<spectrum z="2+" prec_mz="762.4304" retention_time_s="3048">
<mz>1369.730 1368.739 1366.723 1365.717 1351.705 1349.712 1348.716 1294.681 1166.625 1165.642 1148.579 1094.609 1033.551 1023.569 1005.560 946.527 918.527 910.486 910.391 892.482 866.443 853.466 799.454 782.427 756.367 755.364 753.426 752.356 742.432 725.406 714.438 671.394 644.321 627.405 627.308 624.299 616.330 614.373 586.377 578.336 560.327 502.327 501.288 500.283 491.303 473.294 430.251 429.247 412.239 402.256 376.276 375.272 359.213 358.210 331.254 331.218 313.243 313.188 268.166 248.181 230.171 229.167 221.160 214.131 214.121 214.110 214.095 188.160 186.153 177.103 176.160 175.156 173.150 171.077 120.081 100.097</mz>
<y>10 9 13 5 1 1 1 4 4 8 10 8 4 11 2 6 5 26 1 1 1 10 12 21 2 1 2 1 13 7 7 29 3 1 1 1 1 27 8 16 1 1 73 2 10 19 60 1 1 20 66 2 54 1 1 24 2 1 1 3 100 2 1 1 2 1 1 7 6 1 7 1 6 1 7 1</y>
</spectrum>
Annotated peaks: 120.081 [imm(F)], 230.171 [cleaved tag], 313.188 [AALG internal], 331.218 [a1], 359.213 [b1], 376.276 [y1], 402.256 [a2], 412.239 [b2-18], 430.251 [b2], 473.294 [a3], 491.303 [y2], 501.288 [b3], 560.327 [y3-18], 578.336 [y3], 586.377 [a4], 614.373 [b4], 671.394 [b5], 714.438 [a6], 725.406 [y4], 742.432 [b6], 753.426 [parent-18^2], 782.427 [y5], 799.454 [b7], 853.466 [y6], 892.482 [y7-18], 910.486 [y7], 918.527 [a8], 946.527 [b8], 1005.560 [y8-18], 1023.569 [y8], 1033.551 [b9], 1094.609 [y9], 1148.579 [b10], 1165.642 [y10]
Peptide call: (tmt)-EAALGAGFSDK(tmt)
ID confidence: 0.99
Precursor error: +4.3 ppm
Matched intensity: 85%
Taxon: Mus musculus

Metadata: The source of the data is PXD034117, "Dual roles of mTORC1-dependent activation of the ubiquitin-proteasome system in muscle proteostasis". Species: Mus musculus. Experimental condition: material: skeletal muscle. Digest: trypsin. Source instrument: Q Exactive HF.